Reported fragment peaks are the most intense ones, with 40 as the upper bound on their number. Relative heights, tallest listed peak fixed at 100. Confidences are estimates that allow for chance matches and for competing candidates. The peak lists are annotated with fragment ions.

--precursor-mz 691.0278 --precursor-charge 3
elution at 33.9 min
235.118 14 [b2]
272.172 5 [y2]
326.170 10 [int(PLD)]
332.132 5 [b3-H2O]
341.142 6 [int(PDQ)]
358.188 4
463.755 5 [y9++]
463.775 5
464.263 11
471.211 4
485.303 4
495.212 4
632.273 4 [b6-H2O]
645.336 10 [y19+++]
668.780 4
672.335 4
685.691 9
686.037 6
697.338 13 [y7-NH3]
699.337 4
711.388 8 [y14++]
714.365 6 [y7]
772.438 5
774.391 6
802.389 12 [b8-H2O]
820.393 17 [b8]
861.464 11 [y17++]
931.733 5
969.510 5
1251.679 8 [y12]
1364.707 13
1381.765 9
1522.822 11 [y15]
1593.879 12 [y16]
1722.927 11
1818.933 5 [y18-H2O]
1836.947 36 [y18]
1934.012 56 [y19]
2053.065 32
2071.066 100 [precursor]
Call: HPDQATAVPLDLVGGGDRPR, very strong, 99%
PTMs: none | Chemical formula: C88H143N29O29 | Calculated mass: 2070.0606 Da | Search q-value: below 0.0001 | Protein's organism: Caulobacter vibrioides | Residues the ladder does not order: A7-V8, P9-D11, L12-V13, G14-R18, P19-R20

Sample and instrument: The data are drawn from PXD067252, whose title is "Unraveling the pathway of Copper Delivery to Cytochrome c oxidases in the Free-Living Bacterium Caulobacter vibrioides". The specimen is from Caulobacter vibrioides NA1000. Sample details: strain: NA1000; material: whole cells. Peptides were produced with trypsin as the protease. Acquisition instrument: timsTOF Pro.